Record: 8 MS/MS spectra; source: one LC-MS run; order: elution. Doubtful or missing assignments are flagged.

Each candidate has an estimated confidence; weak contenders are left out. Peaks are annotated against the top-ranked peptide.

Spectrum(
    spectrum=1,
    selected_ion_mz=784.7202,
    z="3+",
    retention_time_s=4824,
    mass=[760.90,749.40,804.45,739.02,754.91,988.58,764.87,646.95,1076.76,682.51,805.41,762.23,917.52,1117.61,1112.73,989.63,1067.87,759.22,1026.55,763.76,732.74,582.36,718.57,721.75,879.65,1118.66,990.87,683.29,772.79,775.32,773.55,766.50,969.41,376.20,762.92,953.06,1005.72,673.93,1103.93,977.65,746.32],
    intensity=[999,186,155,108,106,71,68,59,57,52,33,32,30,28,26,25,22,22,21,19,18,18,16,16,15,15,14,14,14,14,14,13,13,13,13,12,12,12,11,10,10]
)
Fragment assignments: b12^2 682.51 | y7 804.45 | y7 iso1 805.41 | y8 917.52 | y10 1117.61 | y10 iso1 1118.66
Assignment: KGETFSC[Carbamidomethyl]MVGHEALPLAFTQK selected as M+1 (prob. 30%)

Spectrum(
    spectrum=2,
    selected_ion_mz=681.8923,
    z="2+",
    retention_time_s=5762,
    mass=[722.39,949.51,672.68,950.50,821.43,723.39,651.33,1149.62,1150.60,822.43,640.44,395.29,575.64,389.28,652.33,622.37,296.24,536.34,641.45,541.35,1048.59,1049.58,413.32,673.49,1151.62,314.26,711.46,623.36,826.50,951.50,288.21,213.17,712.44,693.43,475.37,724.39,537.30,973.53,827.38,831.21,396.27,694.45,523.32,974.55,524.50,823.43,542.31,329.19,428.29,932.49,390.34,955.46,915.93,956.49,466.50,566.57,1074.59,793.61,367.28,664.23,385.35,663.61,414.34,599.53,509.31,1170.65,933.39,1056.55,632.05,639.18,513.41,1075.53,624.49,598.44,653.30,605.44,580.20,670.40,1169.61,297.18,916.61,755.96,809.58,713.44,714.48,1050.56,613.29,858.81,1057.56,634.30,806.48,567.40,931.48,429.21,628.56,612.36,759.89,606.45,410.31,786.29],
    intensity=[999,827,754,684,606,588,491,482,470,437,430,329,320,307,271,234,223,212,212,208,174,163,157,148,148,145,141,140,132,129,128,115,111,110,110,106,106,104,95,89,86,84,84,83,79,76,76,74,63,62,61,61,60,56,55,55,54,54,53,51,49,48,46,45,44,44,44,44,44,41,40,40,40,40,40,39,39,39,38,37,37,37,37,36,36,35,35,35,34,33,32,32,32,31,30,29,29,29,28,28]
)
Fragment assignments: b2 213.17 | y2 288.21 | b3-18 296.24 | b3 314.26 | a4 385.35 | y3 389.28 | y3 iso1 390.34 | b4-18 395.29 | b4-18 iso1 396.27 | b4 413.32 | b4 iso1 414.34 | y8^2 475.37 | a5 513.41 | b5-18 523.32 | y4 536.34 | b5 541.35 | b5 iso1 542.31 | y10^2 575.64 | a6 612.36 | b6-18 622.37 | y5-17 634.30 | b6 640.44 | b6 iso1 641.45 | y5 651.33 | y5 iso1 652.33 | precursor-18^2 672.68 | b7-18 693.43 | b7 711.46 | y6 722.39 | y6 iso1 723.39 | y7 821.43 | b8 826.50 | y8-18 931.48 | y8-17 932.49 | y8-17 iso1 933.39 | y8 949.51 | b9-18 955.46 | b9 973.53 | y9 1048.59 | b10-18 1056.55 | b10 1074.59 | b10 iso1 1075.53 | y10 1149.62 | b11-18 1169.61 | b11-17 1170.65
Assignment: VITVQVAN[Deamidated]FTLR selected as M+1 (prob. 90%)
Modified residues: deamidation on N8
Theoretical neutral mass: 1360.7715 Da
From protein: IgGFc-binding protein (FCGBP, Q9Y6R7)
Residues whose order the peaks leave open: V1-I2, L11-R12

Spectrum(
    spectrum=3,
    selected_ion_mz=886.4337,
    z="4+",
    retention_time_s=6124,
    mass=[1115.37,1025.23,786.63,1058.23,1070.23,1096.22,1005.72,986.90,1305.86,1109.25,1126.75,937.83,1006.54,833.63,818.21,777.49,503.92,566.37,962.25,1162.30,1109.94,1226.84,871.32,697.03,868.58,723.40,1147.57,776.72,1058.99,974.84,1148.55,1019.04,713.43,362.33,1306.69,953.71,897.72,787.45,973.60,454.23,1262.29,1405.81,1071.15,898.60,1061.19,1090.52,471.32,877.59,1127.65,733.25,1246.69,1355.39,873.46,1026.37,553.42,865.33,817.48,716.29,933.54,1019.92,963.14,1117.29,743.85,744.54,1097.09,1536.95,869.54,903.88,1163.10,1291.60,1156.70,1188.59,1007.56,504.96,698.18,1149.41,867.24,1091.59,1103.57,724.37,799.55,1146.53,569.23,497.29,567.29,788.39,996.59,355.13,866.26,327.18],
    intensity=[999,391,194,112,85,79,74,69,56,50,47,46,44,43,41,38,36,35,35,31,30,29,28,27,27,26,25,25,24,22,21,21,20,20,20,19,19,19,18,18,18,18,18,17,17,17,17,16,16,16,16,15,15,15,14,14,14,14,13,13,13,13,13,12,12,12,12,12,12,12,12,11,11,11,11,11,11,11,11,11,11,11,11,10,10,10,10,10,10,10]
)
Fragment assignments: y9^2 503.92 | y13^2 697.03 | y6 723.40 | y6 iso1 724.37 | y22^3 818.21 | y15^2 833.63 | y17^2 962.25 | y18^2 1005.72 | y28^3 1025.23 | y29^3 1058.23 | y19^2 1070.23 | y20^2 1126.75 | y21^2 1162.30 | y22^2 1226.84 | y24^2 1305.86
Assignment: SLGNVN[Deamidated]FTVSAEALESQELC[Carbamidomethyl]GTEVPSVPEHGRK (prob. 65%) / SLGN[Deamidated]VNFTVSAEALESQELC[Carbamidomethyl]GTEVPSVPEHGRK (prob. 25%)
From protein: Alpha-2-macroglobulin (A2M, P01023)

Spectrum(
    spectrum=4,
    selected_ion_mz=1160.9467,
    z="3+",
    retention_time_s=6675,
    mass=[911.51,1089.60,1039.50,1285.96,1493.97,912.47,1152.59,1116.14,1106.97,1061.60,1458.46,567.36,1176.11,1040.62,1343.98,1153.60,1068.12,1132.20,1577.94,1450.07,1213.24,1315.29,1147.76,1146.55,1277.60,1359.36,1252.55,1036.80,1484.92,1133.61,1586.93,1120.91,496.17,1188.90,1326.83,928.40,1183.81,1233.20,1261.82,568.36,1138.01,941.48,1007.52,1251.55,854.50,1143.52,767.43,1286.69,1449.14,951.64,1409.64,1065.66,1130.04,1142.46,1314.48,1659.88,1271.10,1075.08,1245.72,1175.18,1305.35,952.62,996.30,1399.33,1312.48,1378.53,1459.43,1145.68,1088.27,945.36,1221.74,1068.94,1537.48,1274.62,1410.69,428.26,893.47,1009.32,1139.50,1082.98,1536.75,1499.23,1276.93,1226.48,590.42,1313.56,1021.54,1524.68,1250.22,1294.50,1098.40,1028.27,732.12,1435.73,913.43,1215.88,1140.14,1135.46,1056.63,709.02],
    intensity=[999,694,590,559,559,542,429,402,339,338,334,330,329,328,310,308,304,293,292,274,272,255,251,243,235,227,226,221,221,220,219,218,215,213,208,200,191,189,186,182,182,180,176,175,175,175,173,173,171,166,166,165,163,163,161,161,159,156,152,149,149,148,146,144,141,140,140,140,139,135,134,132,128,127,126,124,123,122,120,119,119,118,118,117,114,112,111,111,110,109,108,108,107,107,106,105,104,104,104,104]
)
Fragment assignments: y4 496.17 | y5 567.36 | y7 767.43 | y8 854.50 | y9-18 893.47 | y9 911.51 | y9 iso1 912.47 | b8 941.48 | b9-17 or y10-18 1021.54 | y10 1039.50 | y10 iso1 1040.62 | y11 1152.59 | y11 iso1 1153.60 | b22^2 1221.74 | y12 1251.55 | b23^2 1285.96 | b24^2 1314.48 | y14 1409.64 | y14 iso1 1410.69 | y15 1524.68 | b29^2 1536.75
Assignment: IQNILTEEPKVTQVYAEN[Deamidated]GTVLQGSTVASVYK (prob. 75%)

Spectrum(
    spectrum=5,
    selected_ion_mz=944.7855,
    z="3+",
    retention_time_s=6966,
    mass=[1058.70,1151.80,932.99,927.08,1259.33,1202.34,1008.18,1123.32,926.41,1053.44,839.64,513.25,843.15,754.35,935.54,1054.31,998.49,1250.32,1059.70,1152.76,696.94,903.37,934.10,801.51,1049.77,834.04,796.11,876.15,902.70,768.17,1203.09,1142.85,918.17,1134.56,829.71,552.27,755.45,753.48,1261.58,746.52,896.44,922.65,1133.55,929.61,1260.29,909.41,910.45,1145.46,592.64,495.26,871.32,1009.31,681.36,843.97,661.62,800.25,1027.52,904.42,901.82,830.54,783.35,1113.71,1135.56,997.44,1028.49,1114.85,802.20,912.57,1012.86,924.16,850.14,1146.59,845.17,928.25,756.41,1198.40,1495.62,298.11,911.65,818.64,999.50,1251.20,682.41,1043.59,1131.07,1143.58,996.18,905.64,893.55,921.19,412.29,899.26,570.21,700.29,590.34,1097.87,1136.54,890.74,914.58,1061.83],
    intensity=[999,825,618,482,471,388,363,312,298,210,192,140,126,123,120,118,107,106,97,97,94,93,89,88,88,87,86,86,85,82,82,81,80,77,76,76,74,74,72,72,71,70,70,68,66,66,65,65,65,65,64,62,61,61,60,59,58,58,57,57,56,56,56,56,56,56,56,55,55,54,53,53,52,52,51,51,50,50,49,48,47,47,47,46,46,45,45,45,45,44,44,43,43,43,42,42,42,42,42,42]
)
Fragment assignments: b2-18 298.11 | b4-18 513.25 | b5-18 570.21 | y12^2 696.94 | y13^2 746.52 | y20^3 768.17 | y14^2 796.11 | y15^2 876.15 | y16^2 926.41 | y17^2 1008.18 | y18-18^2 1049.77 | y18^2 1058.70 | y19^2 1123.32 | y20-18^2 1142.85 | y20^2 1151.80 | y21^2 1202.34 | y22-18^2 1250.32 | y22^2 1259.33
Assignment: EWNTGETYTC[Carbamidomethyl]VVAHEALPNRVTER (prob. 99%)
Modified residues: carbamidomethylation on C10
Theoretical neutral mass: 2831.3297 Da
From protein: Immunoglobulin heavy constant mu (IGHM, P01871)
Residues whose order the peaks leave open: E1-W2, A13-R24

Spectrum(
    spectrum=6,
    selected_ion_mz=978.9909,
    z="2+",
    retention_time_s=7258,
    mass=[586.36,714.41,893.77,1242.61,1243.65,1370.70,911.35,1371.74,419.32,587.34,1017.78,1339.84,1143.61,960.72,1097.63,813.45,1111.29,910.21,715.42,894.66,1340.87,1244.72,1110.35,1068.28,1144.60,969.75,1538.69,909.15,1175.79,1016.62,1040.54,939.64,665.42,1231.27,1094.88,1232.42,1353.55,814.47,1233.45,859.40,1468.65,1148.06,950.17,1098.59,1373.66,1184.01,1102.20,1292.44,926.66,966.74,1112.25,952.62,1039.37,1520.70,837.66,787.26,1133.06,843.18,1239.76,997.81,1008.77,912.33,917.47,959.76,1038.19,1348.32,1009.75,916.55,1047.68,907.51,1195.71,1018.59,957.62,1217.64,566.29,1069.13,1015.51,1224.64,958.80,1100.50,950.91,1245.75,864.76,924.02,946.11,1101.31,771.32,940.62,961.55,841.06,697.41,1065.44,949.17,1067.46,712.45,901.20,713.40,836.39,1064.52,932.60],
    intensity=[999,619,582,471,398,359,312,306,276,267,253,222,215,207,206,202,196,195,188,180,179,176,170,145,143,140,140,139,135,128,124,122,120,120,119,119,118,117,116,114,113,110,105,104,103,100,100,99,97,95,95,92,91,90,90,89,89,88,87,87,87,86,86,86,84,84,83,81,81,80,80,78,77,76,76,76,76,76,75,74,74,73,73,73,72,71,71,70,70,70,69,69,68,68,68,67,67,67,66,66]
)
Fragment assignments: y3 419.32 | b5-18 586.36 | b5-18 iso1 587.34 | y5 665.42 | y7 837.66 | y15^2 841.06 | y8 952.62 | y9 1067.46 | y10 1195.71 | b12 1292.44 | y12 1353.55 | y13 1468.65 | b14-18 1520.70 | b14 1538.69
Assignment: IYVLDGTQN[Deamidated]DTAFVFPR (prob. 55%) / IYVLDGTQ[Deamidated]NDTAFVFPR (prob. 5%)

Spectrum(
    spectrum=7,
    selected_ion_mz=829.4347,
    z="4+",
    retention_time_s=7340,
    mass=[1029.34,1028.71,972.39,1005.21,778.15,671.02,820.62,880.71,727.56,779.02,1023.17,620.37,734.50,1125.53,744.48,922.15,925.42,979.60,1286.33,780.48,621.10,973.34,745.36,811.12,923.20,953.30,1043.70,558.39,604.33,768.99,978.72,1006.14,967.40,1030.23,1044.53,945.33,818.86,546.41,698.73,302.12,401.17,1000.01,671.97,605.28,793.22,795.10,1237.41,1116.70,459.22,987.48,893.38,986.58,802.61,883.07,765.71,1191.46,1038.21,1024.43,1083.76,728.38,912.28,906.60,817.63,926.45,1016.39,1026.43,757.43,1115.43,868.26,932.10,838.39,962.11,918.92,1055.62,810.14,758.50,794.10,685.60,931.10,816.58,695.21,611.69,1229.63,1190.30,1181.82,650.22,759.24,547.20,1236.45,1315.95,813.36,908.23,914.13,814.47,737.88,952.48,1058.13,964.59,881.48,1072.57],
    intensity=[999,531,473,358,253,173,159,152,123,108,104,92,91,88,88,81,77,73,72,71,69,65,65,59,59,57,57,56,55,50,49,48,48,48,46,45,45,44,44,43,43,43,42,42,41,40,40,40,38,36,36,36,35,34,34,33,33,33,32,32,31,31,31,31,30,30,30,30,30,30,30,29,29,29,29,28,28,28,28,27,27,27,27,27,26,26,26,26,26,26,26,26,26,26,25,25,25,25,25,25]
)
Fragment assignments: b3 302.12 | b4 401.17 | y4 459.22 | y5 558.39 | y11^2 620.37 | y12^2 671.02 | y13^2 or y6-17 727.56 | y6 744.48 | y14^2 778.15 | b16^2 880.71 | y27^3 1005.21 | y9 1028.71 | y10-17 1125.53 | b11 1229.63
Assignment: TEAVGQVHIFFQDGMVTLTPNKGVWVNGLR selected as M+1 (prob. 45%) / TEAVGQVHIFFQDGMVTLTPN[Deamidated]KGVWVNGLR (prob. 30%)

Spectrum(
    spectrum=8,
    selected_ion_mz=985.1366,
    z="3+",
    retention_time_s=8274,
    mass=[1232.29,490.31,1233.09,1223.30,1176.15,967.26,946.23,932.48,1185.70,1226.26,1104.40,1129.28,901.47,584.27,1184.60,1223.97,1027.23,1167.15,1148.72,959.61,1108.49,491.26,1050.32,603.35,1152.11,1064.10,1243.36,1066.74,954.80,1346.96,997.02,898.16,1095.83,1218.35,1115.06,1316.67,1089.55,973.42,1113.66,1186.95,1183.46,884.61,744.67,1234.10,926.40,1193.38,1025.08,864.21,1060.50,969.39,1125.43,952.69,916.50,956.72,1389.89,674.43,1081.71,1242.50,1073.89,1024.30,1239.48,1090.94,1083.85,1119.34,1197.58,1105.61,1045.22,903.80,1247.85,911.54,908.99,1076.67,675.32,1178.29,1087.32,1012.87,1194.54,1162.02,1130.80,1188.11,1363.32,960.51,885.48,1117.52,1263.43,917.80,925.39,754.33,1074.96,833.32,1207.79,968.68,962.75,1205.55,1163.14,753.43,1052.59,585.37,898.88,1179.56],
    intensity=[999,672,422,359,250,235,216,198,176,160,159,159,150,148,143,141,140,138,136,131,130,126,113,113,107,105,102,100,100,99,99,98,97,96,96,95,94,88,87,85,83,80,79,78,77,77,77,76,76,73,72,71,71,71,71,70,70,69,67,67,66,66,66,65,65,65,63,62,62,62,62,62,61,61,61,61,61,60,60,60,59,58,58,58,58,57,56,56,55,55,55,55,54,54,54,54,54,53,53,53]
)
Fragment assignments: y4 490.31 | y4 iso1 491.26 | y5 603.35 | y6 674.43 | b6 754.33 | b16^2 954.80 | y19^2 1050.32 | y21^2 1129.28 | b21-18^2 1167.15 | b21^2 1176.15 | y22-18^2 1185.70 | y11 1205.55 | b22^2 1232.29 | b24^2 or y24-18^2 1316.67
Assignment: RFDFMGTC[Carbamidomethyl]TYLLVGSC[Carbamidomethyl]GQN[Deamidated]AALPAFR (prob. 60%) / RFDFMGTC[Carbamidomethyl]TYLLVGSC[Carbamidomethyl]GQ[Deamidated]NAALPAFR (prob. 25%) / RFDFMGTC[Carbamidomethyl]TYLLVGSC[Carbamidomethyl]GQNAALPAFR selected as M+1 (prob. 5%)
From protein: IgGFc-binding protein (FCGBP, Q9Y6R7)

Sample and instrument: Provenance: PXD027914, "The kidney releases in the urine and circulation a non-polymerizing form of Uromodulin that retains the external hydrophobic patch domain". Sample from Homo sapiens. Sample details: method: Orbitrap Fusion Lumos, trypsin digest, CID. Proteolysis: trypsin. Fragmentation mode: CID. Fragment tolerance: 0.5 m/z.